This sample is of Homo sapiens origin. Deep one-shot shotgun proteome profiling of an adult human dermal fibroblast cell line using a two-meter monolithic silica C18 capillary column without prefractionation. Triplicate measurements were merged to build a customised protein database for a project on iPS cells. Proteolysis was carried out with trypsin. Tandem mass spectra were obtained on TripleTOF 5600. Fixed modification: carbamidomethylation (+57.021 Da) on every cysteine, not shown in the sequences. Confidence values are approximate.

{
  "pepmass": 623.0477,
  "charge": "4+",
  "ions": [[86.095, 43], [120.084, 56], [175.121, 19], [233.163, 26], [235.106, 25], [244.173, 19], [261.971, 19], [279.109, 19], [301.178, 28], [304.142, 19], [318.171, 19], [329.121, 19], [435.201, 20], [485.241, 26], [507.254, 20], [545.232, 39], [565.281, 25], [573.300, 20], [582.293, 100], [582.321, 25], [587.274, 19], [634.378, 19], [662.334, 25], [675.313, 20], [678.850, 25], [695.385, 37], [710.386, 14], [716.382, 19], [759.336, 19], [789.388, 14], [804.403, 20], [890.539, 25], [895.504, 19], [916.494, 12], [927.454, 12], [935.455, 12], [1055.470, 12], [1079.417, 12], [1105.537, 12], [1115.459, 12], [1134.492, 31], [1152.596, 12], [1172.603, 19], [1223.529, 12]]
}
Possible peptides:
  EDGSFSFYSLPSGGYTVIPFYR (prob. 90%)
Calculated monoisotopic mass: 2488.1587 Da; Error: +1.2 ppm; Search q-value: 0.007; Observed mass: 2488.162 Da
Matched peaks: 582.293 -> y4 | 120.084 -> imm F | 86.095 -> imm L/I | 695.385 -> y5 | 565.281 -> y4-17 | 678.850 -> y12^2+ | 175.121 -> y1 | 895.504 -> y7 | 1172.603 -> y10 | 1115.459 -> b10-18